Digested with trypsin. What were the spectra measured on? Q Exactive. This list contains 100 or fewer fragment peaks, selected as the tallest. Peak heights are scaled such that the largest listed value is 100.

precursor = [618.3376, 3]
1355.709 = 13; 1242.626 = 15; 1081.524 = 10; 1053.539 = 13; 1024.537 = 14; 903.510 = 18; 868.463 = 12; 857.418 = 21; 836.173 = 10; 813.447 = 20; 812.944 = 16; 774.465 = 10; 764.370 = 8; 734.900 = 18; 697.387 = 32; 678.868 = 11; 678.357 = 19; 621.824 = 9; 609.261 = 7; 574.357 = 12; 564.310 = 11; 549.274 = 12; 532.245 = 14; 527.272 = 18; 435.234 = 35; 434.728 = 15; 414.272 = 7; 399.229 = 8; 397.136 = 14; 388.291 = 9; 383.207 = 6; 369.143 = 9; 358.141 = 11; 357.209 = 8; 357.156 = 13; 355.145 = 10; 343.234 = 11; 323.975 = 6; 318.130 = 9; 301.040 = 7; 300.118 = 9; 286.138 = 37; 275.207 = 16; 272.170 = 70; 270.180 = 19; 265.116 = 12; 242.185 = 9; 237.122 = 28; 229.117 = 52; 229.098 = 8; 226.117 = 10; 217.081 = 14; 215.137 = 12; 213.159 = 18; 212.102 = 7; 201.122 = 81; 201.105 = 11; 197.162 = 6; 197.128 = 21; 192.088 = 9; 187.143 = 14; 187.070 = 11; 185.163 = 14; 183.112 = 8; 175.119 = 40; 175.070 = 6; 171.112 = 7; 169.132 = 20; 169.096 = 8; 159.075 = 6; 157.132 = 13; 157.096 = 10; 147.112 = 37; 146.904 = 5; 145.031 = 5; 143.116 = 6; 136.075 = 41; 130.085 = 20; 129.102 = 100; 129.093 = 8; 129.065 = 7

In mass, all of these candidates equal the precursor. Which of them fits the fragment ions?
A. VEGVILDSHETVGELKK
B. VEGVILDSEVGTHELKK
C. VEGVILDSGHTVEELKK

A.

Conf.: 0.99
Annotated peaks:
147.112,y1
275.207,y2
388.291,y3
574.357,y5
774.465,y7
903.510,y8
564.310,y10^2
1242.626,y11
621.824,y11^2
1355.709,y12
678.357,y12^2
734.900,y13^2
812.944,y15^2
229.117,b2
286.138,b3
129.102,y1-H2O
130.085,y1-NH3
868.463,y16-H2O^2
201.122,a2
270.180,internal GVI
813.447,y15^2 isotope